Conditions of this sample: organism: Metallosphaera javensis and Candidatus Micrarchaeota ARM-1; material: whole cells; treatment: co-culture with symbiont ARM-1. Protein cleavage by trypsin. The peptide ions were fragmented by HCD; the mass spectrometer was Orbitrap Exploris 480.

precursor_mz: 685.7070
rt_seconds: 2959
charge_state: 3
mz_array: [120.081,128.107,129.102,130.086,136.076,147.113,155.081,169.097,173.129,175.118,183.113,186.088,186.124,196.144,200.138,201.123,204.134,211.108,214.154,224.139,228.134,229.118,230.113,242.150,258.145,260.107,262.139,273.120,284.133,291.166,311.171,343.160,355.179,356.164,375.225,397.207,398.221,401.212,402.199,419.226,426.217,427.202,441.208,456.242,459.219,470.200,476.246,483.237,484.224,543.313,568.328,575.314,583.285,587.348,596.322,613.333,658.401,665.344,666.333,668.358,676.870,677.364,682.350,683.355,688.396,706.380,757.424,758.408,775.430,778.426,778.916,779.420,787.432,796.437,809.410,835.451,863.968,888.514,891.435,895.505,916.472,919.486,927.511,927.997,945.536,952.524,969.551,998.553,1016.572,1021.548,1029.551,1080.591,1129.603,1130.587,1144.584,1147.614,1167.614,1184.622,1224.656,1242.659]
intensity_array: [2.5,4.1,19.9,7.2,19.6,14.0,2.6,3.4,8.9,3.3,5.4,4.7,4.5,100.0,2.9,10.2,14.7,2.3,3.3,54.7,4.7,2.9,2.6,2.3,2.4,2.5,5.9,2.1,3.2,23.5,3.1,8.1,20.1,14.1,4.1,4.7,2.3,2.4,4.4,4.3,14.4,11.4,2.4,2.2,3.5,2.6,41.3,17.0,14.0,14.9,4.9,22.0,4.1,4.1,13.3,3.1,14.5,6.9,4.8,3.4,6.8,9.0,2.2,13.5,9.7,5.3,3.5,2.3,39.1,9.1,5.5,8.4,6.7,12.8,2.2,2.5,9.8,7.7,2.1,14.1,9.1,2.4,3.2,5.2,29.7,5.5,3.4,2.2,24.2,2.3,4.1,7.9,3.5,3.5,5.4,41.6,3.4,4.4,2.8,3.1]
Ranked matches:
1) VTQGIWRPSPGAVYPALDK, probability 0.99
Modifications: none | Formula: C95H147N25O26 | Bond coverage: 9 of 18 | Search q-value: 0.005 | Measured neutral mass: 2054.099 Da | Stretches of unproven order: V1-T2, W6-V13, P15-A16
Peak labels: y1-H2O 129.102, y1-NH3 130.086, imm. Y 136.076, y1 147.113, a2 173.129, b2-H2O 183.113, b2 201.123, y2 262.139, b3-H2O 311.171, y3 375.225, y5 543.313, y13-H2O^2+ 676.870, y13-NH3^2+ 677.364, y6 706.380, y14^2+ 778.916, y14^2+ 13C 779.420, y7-H2O 787.432, y15^2+ 835.451, y16^2+ 863.968, y9-NH3 916.472, y17-NH3^2+ 919.486, y17^2+ 927.997
Probably co-isolated: LNDLEEALQQAK/2 at m/z 686.36, with b2 228.134, b3 343.160, b4 456.242, y5 587.348, y9 1029.551, y10 1144.584